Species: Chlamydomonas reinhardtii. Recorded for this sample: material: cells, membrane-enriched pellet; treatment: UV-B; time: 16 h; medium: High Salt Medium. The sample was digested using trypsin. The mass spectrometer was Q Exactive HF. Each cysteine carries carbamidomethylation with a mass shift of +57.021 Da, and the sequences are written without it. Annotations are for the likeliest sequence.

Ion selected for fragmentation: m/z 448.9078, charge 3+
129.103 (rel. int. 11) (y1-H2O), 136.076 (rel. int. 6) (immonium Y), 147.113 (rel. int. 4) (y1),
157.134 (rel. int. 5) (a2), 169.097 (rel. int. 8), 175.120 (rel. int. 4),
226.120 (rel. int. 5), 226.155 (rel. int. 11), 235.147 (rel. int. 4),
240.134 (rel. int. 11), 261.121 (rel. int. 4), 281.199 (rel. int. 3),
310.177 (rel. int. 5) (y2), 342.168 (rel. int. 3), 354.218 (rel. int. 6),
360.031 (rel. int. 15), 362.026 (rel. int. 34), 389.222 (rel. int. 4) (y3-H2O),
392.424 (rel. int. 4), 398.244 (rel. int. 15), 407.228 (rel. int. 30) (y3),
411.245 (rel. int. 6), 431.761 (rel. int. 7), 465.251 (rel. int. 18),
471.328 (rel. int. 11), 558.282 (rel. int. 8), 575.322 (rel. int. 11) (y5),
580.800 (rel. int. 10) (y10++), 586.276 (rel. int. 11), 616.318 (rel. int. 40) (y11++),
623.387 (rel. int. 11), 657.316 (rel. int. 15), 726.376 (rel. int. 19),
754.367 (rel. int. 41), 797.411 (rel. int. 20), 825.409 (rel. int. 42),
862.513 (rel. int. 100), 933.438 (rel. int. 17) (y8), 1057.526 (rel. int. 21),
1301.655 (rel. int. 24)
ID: LAARPTCPAPYK (prob. 99%)
Modified residues: only the fixed ones
Theoretical neutral mass: 1343.7020 Da
Share of listed intensity explained: 23%